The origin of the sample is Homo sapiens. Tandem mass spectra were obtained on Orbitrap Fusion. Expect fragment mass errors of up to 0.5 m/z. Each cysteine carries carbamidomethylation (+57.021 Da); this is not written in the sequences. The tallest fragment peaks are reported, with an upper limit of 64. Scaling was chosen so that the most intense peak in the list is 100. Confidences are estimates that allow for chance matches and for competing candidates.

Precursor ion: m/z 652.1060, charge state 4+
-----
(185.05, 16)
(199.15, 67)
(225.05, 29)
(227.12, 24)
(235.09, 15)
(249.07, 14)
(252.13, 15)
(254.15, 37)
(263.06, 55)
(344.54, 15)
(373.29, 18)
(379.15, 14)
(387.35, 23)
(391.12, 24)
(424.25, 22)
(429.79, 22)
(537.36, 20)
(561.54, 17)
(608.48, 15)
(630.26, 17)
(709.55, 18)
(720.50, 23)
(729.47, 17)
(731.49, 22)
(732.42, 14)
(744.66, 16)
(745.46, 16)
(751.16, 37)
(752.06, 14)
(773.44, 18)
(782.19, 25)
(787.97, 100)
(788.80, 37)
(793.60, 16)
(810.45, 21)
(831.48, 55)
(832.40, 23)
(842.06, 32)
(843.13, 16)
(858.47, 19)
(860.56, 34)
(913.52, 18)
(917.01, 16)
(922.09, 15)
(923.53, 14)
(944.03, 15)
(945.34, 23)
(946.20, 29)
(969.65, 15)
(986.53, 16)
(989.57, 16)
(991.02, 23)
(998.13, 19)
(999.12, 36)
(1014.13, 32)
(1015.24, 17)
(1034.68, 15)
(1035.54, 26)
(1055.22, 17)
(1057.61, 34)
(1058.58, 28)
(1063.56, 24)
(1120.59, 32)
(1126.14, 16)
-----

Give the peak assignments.
y2: 254.15
y4: 424.25
y5: 537.36
y6: 608.48
y7: 709.55
y8: 810.45
y9: 923.53
y13^2: 731.49
y15^2: 860.56
y16^2: 917.01
y18^2: 1014.13
y19^2: 1057.61
y20^2: 1126.14
y20^3: 751.16
y22^3: 831.48
b2: 227.12
b7: 773.44
b7^2: 387.35
b12^2: 720.50
b14^2: 842.06
a2: 199.15

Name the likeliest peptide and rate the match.
ILQHSHGIEEER(+10)QDLTTALGLVK(+8)
Certainty: 99%
Not ruled out: none

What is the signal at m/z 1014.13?
Ion y18^2 is the peak at m/z 1014.13: the last 18 residues (HGIEEERQDLTTALGLVK), charge 2+.

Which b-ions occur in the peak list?
b2, b7, b12 and b14.

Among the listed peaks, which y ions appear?
y2, y4, y5, y6, y7, y8, y9, y13, y15, y16, y18, y19, y20 and y22.

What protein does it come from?
Rho guanine nucleotide exchange factor 2 (ARHGEF2, Q92974), residues 401 to 423.